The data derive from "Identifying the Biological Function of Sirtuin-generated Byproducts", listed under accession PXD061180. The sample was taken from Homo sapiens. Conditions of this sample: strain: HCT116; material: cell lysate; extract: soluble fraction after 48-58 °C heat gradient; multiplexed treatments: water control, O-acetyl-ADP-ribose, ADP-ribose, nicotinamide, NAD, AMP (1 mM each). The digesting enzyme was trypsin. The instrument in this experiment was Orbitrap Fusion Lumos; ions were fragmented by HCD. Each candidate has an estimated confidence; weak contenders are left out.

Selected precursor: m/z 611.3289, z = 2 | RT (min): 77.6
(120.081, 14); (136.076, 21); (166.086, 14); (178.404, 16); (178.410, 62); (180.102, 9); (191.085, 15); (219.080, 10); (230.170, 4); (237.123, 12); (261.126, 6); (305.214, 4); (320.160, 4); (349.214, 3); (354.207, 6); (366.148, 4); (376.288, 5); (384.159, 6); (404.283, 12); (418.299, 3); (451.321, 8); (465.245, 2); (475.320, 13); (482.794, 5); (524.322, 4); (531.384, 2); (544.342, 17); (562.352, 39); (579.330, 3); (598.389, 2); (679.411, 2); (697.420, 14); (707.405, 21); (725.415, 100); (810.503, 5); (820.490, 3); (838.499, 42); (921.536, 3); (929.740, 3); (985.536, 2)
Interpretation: (tmtpro)-VASYIM(ox)AF (high)
Mods: a TMTpro tag on the N-terminus and oxidation on M6
Precursor error: -0.3 ppm
Share of listed intensity explained: 75%
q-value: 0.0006
Protein match: Soluble calcium-activated nucleotidase 1 (CANT1, Q8WVQ1)
Protein positions: 370-377
Measured neutral mass: 1220.643 Da
Interpreted peaks:
(120.081, 14) F immonium; (136.076, 21) Y immonium; (166.086, 14) y1; (178.404, 16) n/a; (178.410, 62) n/a; (180.102, 9) n/a; (191.085, 15) int(M(ox)A-CO); (219.080, 10) int(M(ox)A); (230.170, 4) n/a; (237.123, 12) y2; (261.126, 6) int(IM(ox)); (305.214, 4) tag ion; (320.160, 4) y3-CH4SO; (349.214, 3) n/a; (354.207, 6) n/a; (366.148, 4) y3-H2O; (376.288, 5) a1; (384.159, 6) y3; (404.283, 12) b1; (418.299, 3) n/a; (451.321, 8) n/a; (465.245, 2) n/a; (475.320, 13) b2; (482.794, 5) n/a; (524.322, 4) n/a; (531.384, 2) n/a; (544.342, 17) b3-H2O; (562.352, 39) b3; (579.330, 3) precursor-CH4SO^2+; (598.389, 2) n/a; (679.411, 2) n/a; (697.420, 14) a4; (707.405, 21) b4-H2O; (725.415, 100) b4; (810.503, 5) a5; (820.490, 3) b5-H2O; (838.499, 42) b5; (921.536, 3) b6-CH4SO; (929.740, 3) n/a; (985.536, 2) b6